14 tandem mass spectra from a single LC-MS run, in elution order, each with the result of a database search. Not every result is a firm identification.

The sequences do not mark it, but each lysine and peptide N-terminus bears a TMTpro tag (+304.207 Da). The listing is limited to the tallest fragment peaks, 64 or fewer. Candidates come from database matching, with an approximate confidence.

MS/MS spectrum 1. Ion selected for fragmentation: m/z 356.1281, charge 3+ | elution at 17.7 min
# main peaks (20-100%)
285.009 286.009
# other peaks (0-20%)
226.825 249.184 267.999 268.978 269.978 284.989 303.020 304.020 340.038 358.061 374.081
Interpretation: not identified

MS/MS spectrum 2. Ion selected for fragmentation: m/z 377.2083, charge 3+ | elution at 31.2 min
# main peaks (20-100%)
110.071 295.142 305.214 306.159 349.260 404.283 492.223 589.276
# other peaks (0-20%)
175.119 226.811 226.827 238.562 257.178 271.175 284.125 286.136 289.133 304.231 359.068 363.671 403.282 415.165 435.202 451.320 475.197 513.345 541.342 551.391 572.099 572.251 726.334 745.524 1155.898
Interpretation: VHPGEMR
Conf.: confident
Theoretical neutral mass: 1128.6035 Da
Species: Bdellovibrio bacteriovorus
Peak annotations:
| m/z | ion |
|---|---|
| 110.071 | immonium H |
| 175.119 | y1 |
| 271.175 | b2++ |
| 284.125 | int PGE |
| 286.136 | y5-H2O++ |
| 289.133 | y2-NH3 |
| 295.142 | y5++ |
| 305.214 | intact tag |
| 306.159 | y2 |
| 363.671 | y6++ |
| 404.283 | b1 |
| 415.165 | int PGEM |
| 435.202 | y3 |
| 475.197 | y4-NH3 |
| 492.223 | y4 |
| 513.345 | a2 |
| 541.342 | b2 |
| 572.251 | y5-NH3 |
| 589.276 | y5 |
| 726.334 | y6 |

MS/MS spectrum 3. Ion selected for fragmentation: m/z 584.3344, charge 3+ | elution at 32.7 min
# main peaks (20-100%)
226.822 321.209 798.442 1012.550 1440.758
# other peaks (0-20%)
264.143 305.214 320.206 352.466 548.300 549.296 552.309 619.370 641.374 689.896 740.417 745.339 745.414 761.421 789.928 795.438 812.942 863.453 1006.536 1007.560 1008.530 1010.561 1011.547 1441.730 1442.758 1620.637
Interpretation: no confident match

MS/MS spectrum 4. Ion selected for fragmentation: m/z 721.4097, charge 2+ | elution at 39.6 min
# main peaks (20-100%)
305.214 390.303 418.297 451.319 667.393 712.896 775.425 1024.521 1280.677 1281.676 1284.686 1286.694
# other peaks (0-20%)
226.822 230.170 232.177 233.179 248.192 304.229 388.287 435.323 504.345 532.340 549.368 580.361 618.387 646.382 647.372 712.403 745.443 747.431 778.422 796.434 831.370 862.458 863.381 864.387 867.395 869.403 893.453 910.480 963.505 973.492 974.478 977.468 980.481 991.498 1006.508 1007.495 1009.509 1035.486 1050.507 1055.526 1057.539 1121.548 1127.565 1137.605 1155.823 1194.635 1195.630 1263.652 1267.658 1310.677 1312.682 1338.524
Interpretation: INNESEK
Conf.: confident
Theoretical neutral mass: 1440.8070 Da
Species: Bdellovibrio bacteriovorus
Peak annotations:
| m/z | ion |
|---|---|
| 305.214 | intact tag |
| 390.303 | a1 |
| 418.297 | b1 |
| 451.319 | y1 |
| 504.345 | a2 |
| 532.340 | b2 |
| 580.361 | y2 |
| 618.387 | a3 |
| 646.382 | b3 |
| 667.393 | y3 |
| 712.403 | parent-H2O++ |
| 712.896 | parent-NH3++ |
| 747.431 | a4 |
| 775.425 | b4 |
| 778.422 | y4-H2O |
| 796.434 | y4 |
| 862.458 | b5 |
| 893.453 | y5-NH3 |
| 910.480 | y5 |
| 963.505 | a6 |
| 973.492 | b6-H2O |
| 974.478 | b6-NH3 |
| 991.498 | b6 |
| 1006.508 | y6-H2O |
| 1007.495 | y6-NH3 |
| 1024.521 | y6 |

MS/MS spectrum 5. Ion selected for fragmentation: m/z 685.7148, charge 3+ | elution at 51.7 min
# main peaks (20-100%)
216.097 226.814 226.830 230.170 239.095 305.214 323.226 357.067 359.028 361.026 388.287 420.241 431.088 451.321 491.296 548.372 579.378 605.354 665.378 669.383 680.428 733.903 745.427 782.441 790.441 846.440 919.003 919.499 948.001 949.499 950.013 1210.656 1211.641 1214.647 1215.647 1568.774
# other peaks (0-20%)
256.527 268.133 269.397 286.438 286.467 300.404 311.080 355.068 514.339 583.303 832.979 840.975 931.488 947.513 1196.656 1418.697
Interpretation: no confident match

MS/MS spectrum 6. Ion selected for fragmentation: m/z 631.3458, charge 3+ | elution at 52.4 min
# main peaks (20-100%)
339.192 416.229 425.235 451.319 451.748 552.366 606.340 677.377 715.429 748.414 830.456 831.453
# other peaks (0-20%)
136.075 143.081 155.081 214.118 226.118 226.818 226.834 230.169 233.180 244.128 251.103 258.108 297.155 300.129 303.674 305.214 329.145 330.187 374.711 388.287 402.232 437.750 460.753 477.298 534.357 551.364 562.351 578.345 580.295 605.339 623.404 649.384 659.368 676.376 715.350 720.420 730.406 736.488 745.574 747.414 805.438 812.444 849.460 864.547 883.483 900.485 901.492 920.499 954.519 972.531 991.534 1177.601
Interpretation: TAEAATAAADYTK
Conf.: confident
Theoretical neutral mass: 1891.0184 Da
Species: Bdellovibrio bacteriovorus
Peak annotations:
| m/z | ion |
|---|---|
| 136.075 | immonium Y |
| 143.081 | int AA |
| 214.118 | int AAA |
| 226.118 | int AAT-H2O |
| 244.128 | int AAT |
| 258.108 | int AAD |
| 305.214 | intact tag |
| 329.145 | int AAAD |
| 451.319 | y1 |
| 477.298 | b2 |
| 534.357 | y2-H2O |
| 552.366 | y2 |
| 578.345 | a3 |
| 606.340 | b3 |
| 649.384 | a4 |
| 659.368 | b4-H2O |
| 677.377 | b4 |
| 715.429 | y3 |
| 720.420 | a5 |
| 730.406 | b5-H2O |
| 748.414 | b5 |
| 812.444 | y4-H2O |
| 830.456 | y4 |
| 831.453 | b6-H2O |
| 849.460 | b6 |
| 883.483 | y5-H2O |
| 901.492 | y5 |
| 920.499 | b7 |
| 954.519 | y6-H2O |
| 972.531 | y6 |
| 991.534 | b8 |
| 1177.601 | b10 |

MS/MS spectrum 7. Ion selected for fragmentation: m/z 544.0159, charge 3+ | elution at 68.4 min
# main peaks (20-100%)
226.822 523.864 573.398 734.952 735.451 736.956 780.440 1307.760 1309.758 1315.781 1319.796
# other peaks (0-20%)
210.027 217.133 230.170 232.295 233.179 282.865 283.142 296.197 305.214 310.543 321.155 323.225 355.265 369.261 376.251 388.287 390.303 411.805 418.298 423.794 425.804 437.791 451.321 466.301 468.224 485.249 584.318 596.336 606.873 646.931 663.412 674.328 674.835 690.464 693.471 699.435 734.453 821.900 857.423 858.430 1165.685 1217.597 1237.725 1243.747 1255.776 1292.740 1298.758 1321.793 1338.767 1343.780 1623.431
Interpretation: LKPVVFYR
Conf.: likely
Peak annotations:
| m/z | ion |
|---|---|
| 305.214 | intact tag |
| 321.155 | y2-NH3 |
| 390.303 | a1 |
| 418.298 | b1 |
| 425.804 | b2++ |
| 468.224 | y3-NH3 |
| 485.249 | y3 |
| 523.864 | b4++ |
| 573.398 | b5++ |
| 584.318 | y4 |
| 606.873 | y7++ |
| 646.931 | b6++ |
| 780.440 | y6 |

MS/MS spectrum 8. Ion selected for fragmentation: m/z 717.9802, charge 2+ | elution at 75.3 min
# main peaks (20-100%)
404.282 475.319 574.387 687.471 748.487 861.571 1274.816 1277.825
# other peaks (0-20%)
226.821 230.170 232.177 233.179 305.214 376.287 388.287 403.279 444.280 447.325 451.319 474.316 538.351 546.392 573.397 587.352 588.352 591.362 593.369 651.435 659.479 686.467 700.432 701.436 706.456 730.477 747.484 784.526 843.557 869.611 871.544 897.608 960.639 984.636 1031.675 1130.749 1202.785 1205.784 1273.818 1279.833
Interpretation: VAVLPLSK
Conf.: confident
Theoretical neutral mass: 1433.9467 Da
Species: Bdellovibrio bacteriovorus
Peak annotations:
| m/z | ion |
|---|---|
| 305.214 | intact tag |
| 376.287 | a1 |
| 404.282 | b1 |
| 447.325 | a2 |
| 451.319 | y1 |
| 475.319 | b2 |
| 538.351 | y2 |
| 546.392 | a3 |
| 574.387 | b3 |
| 651.435 | y3 |
| 659.479 | a4 |
| 687.471 | b4 |
| 730.477 | y4-H2O |
| 748.487 | y4 |
| 784.526 | b5 |
| 843.557 | y5-H2O |
| 861.571 | y5 |
| 869.611 | a6 |
| 897.608 | b6 |
| 960.639 | y6 |
| 984.636 | b7 |
| 1031.675 | y7 |

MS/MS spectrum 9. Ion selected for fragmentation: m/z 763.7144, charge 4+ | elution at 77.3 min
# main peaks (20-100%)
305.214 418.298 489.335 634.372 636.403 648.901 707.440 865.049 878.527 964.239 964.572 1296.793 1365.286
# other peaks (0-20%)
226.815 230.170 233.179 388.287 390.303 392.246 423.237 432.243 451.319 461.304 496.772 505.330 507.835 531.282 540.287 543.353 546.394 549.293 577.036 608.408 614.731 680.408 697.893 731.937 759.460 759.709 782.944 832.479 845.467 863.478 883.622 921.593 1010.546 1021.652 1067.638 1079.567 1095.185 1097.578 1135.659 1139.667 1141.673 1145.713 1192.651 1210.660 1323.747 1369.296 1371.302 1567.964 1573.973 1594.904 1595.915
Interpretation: SIEQTFSIIKPNAMKK
Conf.: confident
Theoretical neutral mass: 3050.8308 Da
Species: Bdellovibrio bacteriovorus
Peak annotations:
| m/z | ion |
|---|---|
| 305.214 | intact tag |
| 392.246 | b1 |
| 451.319 | y1 |
| 505.330 | b2 |
| 507.835 | y3++ |
| 543.353 | y4++ |
| 577.036 | y7+++ |
| 614.731 | y8+++ |
| 634.372 | b3 |
| 648.901 | y6++ |
| 759.460 | parent-NH3++++ |
| 759.709 | parent-NH3++++ M+1 |
| 845.467 | b5-H2O |
| 863.478 | b5 |
| 865.049 | y7++ |
| 878.527 | b10++ |
| 883.622 | y2 |
| 921.593 | y8++ |
| 1010.546 | b6 |
| 1021.652 | y10++ |
| 1079.567 | b7-H2O |
| 1095.185 | y11++ |
| 1097.578 | b7 |
| 1145.713 | y12++ |
| 1192.651 | b8-H2O |
| 1210.660 | b8 |
| 1296.793 | y6 |
| 1323.747 | b9 |

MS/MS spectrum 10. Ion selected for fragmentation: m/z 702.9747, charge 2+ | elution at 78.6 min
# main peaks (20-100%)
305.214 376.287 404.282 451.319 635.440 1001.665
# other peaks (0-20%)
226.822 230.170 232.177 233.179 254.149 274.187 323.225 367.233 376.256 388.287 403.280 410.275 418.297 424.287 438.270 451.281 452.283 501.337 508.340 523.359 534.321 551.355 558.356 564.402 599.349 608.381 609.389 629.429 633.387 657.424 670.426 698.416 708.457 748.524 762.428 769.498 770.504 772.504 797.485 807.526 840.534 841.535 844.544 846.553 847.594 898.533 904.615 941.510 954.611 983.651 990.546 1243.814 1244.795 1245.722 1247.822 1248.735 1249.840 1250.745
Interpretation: VPGVLALK
Conf.: confident
Theoretical neutral mass: 1403.9361 Da
Species: Bdellovibrio bacteriovorus
Peak annotations:
| m/z | ion |
|---|---|
| 254.149 | int PGV |
| 305.214 | intact tag |
| 367.233 | int PGVL |
| 376.287 | a1 |
| 404.282 | b1 |
| 438.270 | int PGVLA |
| 451.319 | y1 |
| 501.337 | b2 |
| 551.355 | int PGVLAL |
| 558.356 | b3 |
| 564.402 | y2 |
| 629.429 | a4 |
| 635.440 | y3 |
| 657.424 | b4 |
| 748.524 | y4 |
| 770.504 | b5 |
| 847.594 | y5 |
| 904.615 | y6 |
| 1001.665 | y7 |

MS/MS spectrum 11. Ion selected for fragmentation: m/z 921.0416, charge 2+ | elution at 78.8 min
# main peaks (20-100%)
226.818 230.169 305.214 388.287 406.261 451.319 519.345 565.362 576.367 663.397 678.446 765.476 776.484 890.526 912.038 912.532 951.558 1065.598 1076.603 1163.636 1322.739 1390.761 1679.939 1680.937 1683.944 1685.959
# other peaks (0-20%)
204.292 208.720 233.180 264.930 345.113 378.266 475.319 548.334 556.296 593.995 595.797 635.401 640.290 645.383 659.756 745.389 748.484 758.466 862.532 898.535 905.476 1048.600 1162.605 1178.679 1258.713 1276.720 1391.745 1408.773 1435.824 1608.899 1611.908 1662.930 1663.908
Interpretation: TLGSINWSLNK
Conf.: confident
Theoretical neutral mass: 1840.0704 Da
Species: Bdellovibrio bacteriovorus
Peak annotations:
| m/z | ion |
|---|---|
| 305.214 | intact tag |
| 378.266 | a1 |
| 406.261 | b1 |
| 451.319 | y1 |
| 519.345 | b2 |
| 548.334 | y2-NH3 |
| 565.362 | y2 |
| 576.367 | b3 |
| 635.401 | a4 |
| 645.383 | b4-H2O |
| 663.397 | b4 |
| 678.446 | y3 |
| 748.484 | a5 |
| 758.466 | b5-H2O |
| 765.476 | y4 |
| 776.484 | b5 |
| 862.532 | a6 |
| 890.526 | b6 |
| 912.038 | parent-H2O++ |
| 912.532 | parent-NH3++ |
| 951.558 | y5 |
| 1065.598 | y6 |
| 1076.603 | b7 |
| 1163.636 | b8 |
| 1178.679 | y7 |
| 1258.713 | b9-H2O |
| 1276.720 | b9 |
| 1322.739 | y9 |
| 1390.761 | b10 |
| 1435.824 | y10 |

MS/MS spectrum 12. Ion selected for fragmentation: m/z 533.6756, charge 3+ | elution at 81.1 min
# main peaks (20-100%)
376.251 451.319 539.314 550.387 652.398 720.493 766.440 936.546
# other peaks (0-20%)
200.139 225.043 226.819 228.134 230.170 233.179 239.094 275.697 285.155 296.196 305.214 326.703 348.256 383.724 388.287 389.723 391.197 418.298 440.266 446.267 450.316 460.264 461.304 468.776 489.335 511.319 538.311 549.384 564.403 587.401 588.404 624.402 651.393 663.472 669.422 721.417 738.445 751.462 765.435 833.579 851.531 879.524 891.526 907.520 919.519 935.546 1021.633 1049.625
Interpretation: AYINLGLVK
Conf.: confident
Theoretical neutral mass: 1598.0053 Da
Species: Bdellovibrio bacteriovorus
Peak annotations:
| m/z | ion |
|---|---|
| 200.139 | int IN-CO |
| 228.134 | int IN |
| 275.697 | y2++ |
| 285.155 | int NLG |
| 305.214 | intact tag |
| 348.256 | a1 |
| 376.251 | b1 |
| 391.197 | int YIN |
| 451.319 | y1 |
| 511.319 | a2 |
| 539.314 | b2 |
| 550.387 | y2 |
| 624.402 | a3 |
| 652.398 | b3 |
| 663.472 | y3 |
| 720.493 | y4 |
| 738.445 | a4 |
| 766.440 | b4 |
| 833.579 | y5 |
| 851.531 | a5 |
| 879.524 | b5 |
| 919.519 | b6-NH3 |
| 936.546 | b6 |
| 1021.633 | a7 |
| 1049.625 | b7 |

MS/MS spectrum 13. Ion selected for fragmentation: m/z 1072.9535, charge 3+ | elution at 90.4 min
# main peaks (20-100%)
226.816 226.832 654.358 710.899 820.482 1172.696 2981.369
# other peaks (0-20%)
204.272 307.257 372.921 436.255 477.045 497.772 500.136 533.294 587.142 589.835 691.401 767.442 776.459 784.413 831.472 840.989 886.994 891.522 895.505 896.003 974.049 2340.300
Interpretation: MPNHPLALELLQQVGVPLAAPSANK
Conf.: confident
Theoretical neutral mass: 3215.8350 Da
Species: Bdellovibrio bacteriovorus
Peak annotations:
| m/z | ion |
|---|---|
| 436.255 | b1 |
| 497.772 | b6++ |
| 533.294 | b7++ |
| 589.835 | b8++ |
| 654.358 | b9++ |
| 710.899 | b10++ |
| 767.442 | b11++ |
| 784.413 | b4 |
| 820.482 | y5 |
| 831.472 | b12++ |
| 886.994 | b13-NH3++ |
| 891.522 | y6 |
| 895.505 | b13++ |
| 896.003 | b13++ M+1 |
| 1172.696 | y9 |

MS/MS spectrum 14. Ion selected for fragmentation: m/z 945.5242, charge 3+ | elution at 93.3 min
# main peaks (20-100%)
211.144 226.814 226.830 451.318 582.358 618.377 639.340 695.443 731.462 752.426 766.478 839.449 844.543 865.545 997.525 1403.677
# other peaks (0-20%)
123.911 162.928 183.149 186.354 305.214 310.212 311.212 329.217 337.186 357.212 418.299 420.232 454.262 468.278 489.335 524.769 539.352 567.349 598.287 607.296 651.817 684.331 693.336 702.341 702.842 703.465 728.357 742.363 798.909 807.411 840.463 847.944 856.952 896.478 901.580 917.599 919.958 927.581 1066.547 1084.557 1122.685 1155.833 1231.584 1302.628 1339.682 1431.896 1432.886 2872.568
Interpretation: YGNLSGTSM[Oxidation]ATPLVSGLVALMK
Conf.: confident
Theoretical neutral mass: 2833.5579 Da
Species: Bdellovibrio bacteriovorus
Peak annotations:
| m/z | ion |
|---|---|
| 183.149 | int PL-CO |
| 211.144 | int PL |
| 305.214 | intact tag |
| 310.212 | int PLV |
| 357.212 | int LVSG |
| 451.318 | y1 |
| 454.262 | int PLVSG |
| 468.278 | b1 |
| 567.349 | int PLVSGL |
| 582.358 | y2 |
| 639.340 | b3 |
| 695.443 | y3 |
| 752.426 | b4 |
| 766.478 | y4 |
| 839.449 | b5 |
| 865.545 | y5 |
| 896.478 | b6 |
| 997.525 | b7 |
| 1066.547 | b8-H2O |
| 1084.557 | b8 |
| 1122.685 | y8 |
| 1231.584 | b9 |
| 1302.628 | b10 |
| 1339.682 | b11-CH4SO |
| 1403.677 | b11 |
| 1431.896 | y11 |

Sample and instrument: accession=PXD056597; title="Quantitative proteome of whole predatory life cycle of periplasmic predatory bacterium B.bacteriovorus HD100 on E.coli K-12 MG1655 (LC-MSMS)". Organism: Bdellovibrio bacteriovorus HD100. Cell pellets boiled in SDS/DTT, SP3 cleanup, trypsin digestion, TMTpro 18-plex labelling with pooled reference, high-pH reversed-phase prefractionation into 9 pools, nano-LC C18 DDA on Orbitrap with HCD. Peptides were produced with trypsin as the protease. The instrument used was Orbitrap Fusion Lumos.